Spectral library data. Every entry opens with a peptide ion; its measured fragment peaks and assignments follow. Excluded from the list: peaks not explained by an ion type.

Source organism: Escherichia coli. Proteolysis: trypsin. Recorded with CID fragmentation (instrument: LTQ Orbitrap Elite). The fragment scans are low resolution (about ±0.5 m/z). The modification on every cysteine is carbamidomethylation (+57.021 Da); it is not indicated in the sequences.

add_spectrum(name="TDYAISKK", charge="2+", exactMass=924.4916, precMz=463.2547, ions=[(135.92, 22, "imm Y"), (146.93, 24, "y(1)+"), (188.93, 26, "a(2)+"), (216.91, 83, "b(2)+"), (355.15, 30, "y(6)++"), (362.11, 46, "y(3)+"), (363.10, 9, "y(3)+ iso1"), (380.08, 32, "b(3)+"), (433.06, 11, "b(4)-H2O+"), (451.07, 50, "b(4)+"), (452.12, 14, "b(4)+ iso1"), (454.40, 100, "prec-H2O++"), (475.16, 41, "y(4)+"), (476.19, 12, "y(4)+ iso1"), (546.21, 56, "y(5)+"), (547.24, 23, "y(5)+ iso1"), (709.33, 79, "y(6)+"), (710.32, 36, "y(6)+ iso1")])
Assignment confidence: 0.98